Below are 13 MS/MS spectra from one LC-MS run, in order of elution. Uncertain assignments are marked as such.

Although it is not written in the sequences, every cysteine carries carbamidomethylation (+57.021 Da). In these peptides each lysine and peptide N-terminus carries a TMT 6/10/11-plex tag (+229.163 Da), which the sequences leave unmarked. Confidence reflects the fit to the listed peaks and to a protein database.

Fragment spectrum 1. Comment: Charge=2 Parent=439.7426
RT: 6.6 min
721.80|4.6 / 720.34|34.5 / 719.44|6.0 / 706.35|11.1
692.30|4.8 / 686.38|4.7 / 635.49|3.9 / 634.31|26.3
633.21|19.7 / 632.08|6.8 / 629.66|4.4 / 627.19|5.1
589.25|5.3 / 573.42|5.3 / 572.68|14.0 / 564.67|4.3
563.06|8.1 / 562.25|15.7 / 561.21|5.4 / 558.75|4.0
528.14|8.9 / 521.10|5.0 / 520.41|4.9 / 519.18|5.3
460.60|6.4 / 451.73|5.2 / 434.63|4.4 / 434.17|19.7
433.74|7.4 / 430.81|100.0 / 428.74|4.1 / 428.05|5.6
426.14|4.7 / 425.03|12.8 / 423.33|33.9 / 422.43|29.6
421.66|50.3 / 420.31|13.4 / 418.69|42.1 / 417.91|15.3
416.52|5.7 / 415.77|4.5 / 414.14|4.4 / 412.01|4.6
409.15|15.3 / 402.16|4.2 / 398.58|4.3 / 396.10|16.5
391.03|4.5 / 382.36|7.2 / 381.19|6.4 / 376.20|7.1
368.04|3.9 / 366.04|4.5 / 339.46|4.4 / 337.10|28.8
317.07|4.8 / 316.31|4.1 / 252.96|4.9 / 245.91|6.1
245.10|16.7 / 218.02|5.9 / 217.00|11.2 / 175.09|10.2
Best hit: unknown

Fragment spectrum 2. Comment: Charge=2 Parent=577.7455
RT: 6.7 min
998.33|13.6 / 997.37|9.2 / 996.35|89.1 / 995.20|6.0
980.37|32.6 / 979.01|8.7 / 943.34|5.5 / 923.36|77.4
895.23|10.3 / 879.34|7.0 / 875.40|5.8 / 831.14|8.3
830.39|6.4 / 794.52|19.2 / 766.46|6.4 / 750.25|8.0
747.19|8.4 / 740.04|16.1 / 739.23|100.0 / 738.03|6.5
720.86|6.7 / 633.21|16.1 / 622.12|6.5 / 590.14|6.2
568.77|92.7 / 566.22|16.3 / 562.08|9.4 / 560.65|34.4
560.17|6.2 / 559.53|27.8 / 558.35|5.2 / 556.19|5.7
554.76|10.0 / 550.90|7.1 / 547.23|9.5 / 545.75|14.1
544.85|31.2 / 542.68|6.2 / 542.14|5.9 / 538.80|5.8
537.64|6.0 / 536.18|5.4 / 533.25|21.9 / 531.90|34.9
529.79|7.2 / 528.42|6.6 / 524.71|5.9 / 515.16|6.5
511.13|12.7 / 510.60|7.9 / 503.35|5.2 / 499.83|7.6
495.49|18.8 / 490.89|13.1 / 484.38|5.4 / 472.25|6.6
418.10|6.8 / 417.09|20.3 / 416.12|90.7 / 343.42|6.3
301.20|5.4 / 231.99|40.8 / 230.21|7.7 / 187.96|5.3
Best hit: no confident match

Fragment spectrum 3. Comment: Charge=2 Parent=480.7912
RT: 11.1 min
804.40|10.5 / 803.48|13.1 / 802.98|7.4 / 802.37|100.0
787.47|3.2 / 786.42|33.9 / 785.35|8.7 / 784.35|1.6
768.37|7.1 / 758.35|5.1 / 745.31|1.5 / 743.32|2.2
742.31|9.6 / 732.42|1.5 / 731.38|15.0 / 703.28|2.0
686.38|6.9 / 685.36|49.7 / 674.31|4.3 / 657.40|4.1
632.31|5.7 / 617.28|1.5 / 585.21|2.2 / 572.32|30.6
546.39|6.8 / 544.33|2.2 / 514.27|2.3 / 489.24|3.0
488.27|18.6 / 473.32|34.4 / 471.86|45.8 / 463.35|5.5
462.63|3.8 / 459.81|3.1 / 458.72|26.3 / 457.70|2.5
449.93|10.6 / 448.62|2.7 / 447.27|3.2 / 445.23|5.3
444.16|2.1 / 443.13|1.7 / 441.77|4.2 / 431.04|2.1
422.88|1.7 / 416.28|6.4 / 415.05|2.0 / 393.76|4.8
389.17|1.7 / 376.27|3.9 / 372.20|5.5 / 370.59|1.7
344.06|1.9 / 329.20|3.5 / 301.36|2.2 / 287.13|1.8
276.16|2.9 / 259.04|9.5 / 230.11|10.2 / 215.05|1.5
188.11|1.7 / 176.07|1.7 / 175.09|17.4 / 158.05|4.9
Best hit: GGEVLTR (prob. 0.95)
Calculated monoisotopic mass: 959.5603 Da; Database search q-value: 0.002
Matched peaks:
m/z 175.09: y1
m/z 276.16: y2
m/z 389.17: y3
m/z 488.27: y4
m/z 674.31: y6
m/z 473.32: b3
m/z 572.32: b4
m/z 685.36: b5
m/z 786.42: b6
m/z 158.05: y1-NH3
m/z 372.20: y3-NH3
m/z 768.37: b6-H2O
m/z 445.23: a3
m/z 544.33: a4
m/z 259.04: y2-NH3 or a1
m/z 471.86: parent-H2O++
m/z 489.24: y4 iso1
m/z 686.38: b5 iso1
m/z 787.47: b6 iso1

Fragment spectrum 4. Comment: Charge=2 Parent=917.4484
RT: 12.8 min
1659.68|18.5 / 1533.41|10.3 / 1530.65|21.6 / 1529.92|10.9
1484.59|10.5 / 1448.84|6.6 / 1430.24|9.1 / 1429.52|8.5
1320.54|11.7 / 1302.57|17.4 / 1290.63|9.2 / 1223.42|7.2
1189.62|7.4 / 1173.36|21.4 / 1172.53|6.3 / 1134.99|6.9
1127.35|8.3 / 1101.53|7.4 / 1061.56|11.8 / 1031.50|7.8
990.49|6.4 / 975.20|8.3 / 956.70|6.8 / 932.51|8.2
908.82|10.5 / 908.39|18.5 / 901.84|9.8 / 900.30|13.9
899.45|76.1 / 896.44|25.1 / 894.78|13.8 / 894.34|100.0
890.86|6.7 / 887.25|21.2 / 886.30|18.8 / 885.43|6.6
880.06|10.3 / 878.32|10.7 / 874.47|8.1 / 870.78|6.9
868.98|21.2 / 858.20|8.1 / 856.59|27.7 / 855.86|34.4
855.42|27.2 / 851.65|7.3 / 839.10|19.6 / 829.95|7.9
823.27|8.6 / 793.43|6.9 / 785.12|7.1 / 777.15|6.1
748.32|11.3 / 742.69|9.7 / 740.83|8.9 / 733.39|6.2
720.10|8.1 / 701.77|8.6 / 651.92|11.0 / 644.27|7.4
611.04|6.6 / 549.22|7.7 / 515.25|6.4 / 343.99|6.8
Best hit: unassigned

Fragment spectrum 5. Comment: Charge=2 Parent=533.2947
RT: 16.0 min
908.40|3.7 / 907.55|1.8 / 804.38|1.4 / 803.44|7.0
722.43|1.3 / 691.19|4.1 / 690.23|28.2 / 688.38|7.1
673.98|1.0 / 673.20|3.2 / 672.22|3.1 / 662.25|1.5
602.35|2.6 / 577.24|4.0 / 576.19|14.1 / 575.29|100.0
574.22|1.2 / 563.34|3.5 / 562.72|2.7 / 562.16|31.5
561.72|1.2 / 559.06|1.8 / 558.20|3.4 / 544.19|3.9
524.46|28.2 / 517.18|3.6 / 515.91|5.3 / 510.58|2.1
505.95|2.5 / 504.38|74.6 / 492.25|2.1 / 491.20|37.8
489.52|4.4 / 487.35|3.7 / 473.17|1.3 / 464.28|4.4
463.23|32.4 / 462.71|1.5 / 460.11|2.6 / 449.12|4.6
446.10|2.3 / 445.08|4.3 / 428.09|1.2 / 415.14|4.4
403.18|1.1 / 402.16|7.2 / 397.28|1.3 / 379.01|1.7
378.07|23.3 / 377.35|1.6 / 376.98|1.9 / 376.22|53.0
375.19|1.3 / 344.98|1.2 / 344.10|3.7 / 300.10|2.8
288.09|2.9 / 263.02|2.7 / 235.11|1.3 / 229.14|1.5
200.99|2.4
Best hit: no reliable match

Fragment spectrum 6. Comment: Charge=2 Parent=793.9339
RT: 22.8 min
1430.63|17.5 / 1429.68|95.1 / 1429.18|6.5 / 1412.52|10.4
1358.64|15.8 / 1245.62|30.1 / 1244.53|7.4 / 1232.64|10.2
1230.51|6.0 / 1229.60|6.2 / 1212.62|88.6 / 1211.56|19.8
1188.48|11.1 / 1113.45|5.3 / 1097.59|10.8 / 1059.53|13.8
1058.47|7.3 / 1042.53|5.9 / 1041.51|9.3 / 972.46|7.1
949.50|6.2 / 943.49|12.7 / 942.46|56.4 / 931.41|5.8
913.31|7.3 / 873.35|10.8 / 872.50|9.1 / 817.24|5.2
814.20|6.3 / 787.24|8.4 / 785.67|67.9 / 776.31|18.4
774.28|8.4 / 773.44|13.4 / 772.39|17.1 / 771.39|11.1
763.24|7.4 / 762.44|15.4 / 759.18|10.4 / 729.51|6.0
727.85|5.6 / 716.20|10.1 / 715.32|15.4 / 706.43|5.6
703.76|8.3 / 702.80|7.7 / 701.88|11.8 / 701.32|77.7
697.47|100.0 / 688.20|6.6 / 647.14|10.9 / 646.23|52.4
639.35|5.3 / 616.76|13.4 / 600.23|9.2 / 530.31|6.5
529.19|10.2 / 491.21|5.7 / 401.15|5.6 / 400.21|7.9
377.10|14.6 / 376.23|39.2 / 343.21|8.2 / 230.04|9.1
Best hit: IGEQEYFDK (prob. 0.80)
Matched peaks:
m/z 376.23: y1
m/z 491.21: y2
m/z 1058.47: y6
m/z 1244.53: y8
m/z 343.21: b1
m/z 400.21: b2
m/z 529.19: b3
m/z 949.50: b6
m/z 1211.56: b8
m/z 913.31: y5-NH3
m/z 1041.51: y6-NH3
m/z 639.35: b4-H2O
m/z 931.41: b6-H2O
m/z 1042.53: y6-NH3 iso1

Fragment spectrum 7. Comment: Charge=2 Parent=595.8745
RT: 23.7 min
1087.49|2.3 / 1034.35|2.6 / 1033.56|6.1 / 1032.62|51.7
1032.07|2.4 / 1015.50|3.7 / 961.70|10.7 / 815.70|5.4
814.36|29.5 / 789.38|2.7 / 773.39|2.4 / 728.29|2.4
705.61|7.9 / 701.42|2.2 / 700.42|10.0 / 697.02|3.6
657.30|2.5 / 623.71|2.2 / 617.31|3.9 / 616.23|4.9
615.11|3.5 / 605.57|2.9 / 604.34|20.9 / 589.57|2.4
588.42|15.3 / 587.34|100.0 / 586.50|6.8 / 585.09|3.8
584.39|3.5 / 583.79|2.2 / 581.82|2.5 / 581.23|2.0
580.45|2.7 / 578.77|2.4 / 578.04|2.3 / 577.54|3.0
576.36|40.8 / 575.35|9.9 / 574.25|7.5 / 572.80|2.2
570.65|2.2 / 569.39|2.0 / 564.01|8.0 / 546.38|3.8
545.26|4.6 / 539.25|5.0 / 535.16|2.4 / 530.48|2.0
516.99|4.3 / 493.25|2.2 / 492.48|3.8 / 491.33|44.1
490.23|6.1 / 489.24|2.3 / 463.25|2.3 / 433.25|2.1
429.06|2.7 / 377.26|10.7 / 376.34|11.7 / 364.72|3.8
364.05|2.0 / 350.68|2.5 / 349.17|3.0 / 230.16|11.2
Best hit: no peptide assigned

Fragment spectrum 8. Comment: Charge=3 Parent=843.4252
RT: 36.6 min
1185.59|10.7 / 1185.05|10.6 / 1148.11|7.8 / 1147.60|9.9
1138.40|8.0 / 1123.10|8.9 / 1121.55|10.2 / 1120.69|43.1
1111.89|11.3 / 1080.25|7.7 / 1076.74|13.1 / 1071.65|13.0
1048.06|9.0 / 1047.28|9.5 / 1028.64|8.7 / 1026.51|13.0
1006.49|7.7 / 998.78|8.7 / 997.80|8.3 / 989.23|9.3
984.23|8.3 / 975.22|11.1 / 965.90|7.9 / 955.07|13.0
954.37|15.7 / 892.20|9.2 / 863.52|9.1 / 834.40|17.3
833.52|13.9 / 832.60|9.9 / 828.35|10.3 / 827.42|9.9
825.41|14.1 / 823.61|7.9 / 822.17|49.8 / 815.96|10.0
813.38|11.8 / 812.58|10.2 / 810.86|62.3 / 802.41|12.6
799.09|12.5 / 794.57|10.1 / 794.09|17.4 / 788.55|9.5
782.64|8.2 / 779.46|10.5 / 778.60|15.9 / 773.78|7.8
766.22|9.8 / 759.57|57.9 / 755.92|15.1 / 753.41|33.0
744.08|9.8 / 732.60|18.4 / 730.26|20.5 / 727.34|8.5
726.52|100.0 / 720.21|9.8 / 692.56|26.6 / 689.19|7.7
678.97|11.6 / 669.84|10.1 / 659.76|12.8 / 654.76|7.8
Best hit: unassigned

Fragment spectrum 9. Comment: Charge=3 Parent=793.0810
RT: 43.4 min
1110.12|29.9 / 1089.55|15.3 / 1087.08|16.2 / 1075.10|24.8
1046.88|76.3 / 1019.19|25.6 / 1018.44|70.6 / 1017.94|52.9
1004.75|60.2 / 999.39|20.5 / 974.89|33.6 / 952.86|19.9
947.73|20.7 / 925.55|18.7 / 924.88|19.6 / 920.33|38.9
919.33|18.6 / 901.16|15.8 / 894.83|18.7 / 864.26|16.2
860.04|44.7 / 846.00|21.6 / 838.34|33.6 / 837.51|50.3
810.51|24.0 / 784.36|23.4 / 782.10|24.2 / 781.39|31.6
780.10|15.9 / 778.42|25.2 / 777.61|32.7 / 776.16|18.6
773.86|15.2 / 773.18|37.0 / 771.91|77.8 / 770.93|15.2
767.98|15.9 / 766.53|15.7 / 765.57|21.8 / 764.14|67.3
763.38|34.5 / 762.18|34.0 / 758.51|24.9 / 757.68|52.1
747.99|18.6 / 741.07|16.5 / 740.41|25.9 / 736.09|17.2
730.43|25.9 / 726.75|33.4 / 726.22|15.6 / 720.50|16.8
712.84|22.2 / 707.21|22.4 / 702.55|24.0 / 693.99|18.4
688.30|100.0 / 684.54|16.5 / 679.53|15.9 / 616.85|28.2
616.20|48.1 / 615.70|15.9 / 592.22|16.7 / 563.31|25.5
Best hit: none found

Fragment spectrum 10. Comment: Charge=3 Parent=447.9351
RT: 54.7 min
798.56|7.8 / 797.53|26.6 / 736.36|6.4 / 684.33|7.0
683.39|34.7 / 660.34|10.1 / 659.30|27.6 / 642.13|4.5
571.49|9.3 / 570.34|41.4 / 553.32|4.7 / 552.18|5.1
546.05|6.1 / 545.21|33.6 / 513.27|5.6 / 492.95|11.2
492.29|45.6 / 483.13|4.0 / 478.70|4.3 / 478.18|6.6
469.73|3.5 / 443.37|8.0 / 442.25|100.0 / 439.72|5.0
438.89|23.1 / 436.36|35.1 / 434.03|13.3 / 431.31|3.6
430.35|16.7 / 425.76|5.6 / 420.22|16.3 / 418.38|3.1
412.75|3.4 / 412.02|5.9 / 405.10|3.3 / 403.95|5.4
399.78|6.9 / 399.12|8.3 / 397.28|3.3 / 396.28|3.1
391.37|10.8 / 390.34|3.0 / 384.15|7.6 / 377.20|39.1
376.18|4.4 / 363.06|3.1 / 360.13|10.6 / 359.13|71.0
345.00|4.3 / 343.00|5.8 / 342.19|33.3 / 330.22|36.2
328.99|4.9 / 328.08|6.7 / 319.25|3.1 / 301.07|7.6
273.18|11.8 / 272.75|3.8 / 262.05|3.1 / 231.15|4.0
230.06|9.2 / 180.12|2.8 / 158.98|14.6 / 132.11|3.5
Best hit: no peptide assigned

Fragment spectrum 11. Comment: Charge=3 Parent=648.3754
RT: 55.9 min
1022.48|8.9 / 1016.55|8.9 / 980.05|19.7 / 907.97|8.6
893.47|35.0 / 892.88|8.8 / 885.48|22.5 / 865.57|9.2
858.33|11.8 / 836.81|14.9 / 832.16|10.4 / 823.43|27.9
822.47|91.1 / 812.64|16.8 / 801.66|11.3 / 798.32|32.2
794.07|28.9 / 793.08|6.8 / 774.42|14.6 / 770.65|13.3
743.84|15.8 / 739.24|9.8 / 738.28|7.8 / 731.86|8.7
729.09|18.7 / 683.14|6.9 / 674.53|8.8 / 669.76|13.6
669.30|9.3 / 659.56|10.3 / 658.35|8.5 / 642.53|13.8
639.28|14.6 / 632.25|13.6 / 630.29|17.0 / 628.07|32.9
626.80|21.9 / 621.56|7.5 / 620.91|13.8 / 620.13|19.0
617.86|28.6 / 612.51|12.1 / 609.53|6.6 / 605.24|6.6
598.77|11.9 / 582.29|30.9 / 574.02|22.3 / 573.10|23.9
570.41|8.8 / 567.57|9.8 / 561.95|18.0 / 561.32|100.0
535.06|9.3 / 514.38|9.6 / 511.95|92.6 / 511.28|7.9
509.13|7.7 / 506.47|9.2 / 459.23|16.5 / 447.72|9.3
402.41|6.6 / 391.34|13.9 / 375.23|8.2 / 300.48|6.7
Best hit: no confident match

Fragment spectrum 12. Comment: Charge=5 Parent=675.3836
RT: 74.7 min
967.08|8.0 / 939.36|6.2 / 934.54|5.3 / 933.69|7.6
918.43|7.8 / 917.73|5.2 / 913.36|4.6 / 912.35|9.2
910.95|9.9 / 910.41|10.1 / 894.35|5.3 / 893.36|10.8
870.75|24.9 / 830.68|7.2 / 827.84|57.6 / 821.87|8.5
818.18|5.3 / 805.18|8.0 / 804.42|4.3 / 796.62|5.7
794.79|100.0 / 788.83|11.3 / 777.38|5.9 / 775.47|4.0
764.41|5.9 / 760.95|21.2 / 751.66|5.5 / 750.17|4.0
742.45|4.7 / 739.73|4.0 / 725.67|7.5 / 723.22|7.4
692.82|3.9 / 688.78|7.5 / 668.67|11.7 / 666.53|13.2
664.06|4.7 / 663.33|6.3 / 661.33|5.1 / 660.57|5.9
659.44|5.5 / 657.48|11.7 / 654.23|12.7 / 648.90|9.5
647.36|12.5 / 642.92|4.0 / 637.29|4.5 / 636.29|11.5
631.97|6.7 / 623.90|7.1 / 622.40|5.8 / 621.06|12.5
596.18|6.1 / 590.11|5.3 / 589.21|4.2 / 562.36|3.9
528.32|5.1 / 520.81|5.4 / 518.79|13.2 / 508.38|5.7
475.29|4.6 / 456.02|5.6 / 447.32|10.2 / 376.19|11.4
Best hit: unidentified

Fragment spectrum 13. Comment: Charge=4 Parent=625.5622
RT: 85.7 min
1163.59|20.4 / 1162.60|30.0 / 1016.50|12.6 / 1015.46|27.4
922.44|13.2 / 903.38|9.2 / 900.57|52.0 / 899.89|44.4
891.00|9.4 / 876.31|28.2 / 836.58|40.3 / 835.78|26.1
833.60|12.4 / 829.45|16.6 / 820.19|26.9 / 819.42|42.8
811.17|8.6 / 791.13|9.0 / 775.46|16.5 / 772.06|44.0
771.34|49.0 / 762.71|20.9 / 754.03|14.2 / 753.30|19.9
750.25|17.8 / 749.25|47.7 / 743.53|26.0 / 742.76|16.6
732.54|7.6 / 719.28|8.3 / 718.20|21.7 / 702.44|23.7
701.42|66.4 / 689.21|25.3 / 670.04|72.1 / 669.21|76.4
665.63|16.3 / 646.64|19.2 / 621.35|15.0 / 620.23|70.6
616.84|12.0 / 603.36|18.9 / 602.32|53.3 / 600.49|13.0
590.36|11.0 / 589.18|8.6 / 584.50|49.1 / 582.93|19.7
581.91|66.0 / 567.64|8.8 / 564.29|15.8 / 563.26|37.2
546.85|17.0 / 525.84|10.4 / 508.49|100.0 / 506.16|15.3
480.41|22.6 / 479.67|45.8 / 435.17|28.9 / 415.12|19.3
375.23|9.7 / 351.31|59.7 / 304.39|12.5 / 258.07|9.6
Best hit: no confident match

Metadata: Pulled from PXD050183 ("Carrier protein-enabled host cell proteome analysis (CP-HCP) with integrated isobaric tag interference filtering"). Sample origin: Escherichia coli. Recorded for this sample: strain: DH5-alpha; material: cell lysate digest; medium: LB broth. The sample was digested using trypsin. How were the spectra acquired? On Orbitrap Fusion, using CID. Fragment m/z values are accurate only to about 0.5.